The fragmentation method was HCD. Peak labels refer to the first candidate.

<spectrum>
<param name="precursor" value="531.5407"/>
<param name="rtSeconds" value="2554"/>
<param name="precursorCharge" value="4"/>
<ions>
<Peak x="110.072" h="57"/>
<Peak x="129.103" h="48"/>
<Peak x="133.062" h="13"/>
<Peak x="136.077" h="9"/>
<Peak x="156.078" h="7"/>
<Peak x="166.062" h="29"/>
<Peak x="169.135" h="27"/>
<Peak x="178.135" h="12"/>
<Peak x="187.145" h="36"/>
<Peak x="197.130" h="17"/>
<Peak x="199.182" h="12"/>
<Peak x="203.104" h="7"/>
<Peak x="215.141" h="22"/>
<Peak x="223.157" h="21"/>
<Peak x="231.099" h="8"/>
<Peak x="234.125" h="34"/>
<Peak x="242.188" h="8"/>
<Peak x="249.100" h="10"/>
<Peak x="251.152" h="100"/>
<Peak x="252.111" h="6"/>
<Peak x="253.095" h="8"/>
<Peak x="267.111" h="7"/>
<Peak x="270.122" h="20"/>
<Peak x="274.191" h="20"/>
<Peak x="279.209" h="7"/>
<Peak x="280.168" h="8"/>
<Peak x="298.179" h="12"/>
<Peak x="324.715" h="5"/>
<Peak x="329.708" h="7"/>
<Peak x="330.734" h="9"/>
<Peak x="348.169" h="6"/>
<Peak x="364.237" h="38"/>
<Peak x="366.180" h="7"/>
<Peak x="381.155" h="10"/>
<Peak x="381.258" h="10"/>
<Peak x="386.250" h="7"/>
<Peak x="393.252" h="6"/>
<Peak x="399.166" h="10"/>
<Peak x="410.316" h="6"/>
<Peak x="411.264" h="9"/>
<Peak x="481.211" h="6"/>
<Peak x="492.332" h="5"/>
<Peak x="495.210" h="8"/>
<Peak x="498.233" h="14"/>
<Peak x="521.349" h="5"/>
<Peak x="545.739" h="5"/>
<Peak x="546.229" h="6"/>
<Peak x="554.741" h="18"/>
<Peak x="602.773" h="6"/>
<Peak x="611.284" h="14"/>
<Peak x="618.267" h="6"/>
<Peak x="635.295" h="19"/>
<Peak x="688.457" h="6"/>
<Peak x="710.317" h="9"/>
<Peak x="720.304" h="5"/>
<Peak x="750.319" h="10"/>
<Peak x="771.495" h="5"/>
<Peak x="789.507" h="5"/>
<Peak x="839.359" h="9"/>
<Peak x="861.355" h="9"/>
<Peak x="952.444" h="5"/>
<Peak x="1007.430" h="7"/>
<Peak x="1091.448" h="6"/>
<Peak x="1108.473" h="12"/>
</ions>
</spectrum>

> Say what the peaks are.
133.062: y1; 270.122: y2; 399.166: y3; 498.233: y4; 635.295: y5; 750.319: y6; 1007.430: y8; 1108.473: y9; 554.741: y9++; 611.284: y10++; 251.152: b2; 364.237: b3; 492.332: b4; 688.457: b6; 789.507: b7; 252.111: y2-H2O; 253.095: y2-NH3; 381.155: y3-H2O; 481.211: y4-NH3; 618.267: y5-NH3; 861.355: y7-NH3; 495.210: y8-H2O++; 1091.448: y9-NH3; 545.739: y9-H2O++; 546.229: y9-NH3++; 602.773: y10-NH3++; 771.495: b7-H2O; 386.250: b7-H2O++; 223.157: a2; 169.135: internal-PV-CO; 187.145: internal-TL-CO; 197.130: internal-PV; 203.104: internal-TE-CO; 215.141: internal-TL; 231.099: internal-TE; 242.188: internal-LK; 249.100: internal-EH-H2O; 267.111: internal-EH; 280.168: internal-PVT-H2O; 298.179: internal-PVT; 348.169: internal-HVE-H2O; 366.180: internal-HVE; 411.264: internal-PVTL; 110.072: imm(H)

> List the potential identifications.
IHLKPVTLLTEQDHVEHN, 0.99

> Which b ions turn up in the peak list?
b2, b3, b4, b6 and b7.

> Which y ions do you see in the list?
y1, y2, y3, y4, y5, y6, y8, y9 and y10.

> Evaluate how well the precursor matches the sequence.
By calculation the m/z is 531.5366, which means an error of +7.8 ppm.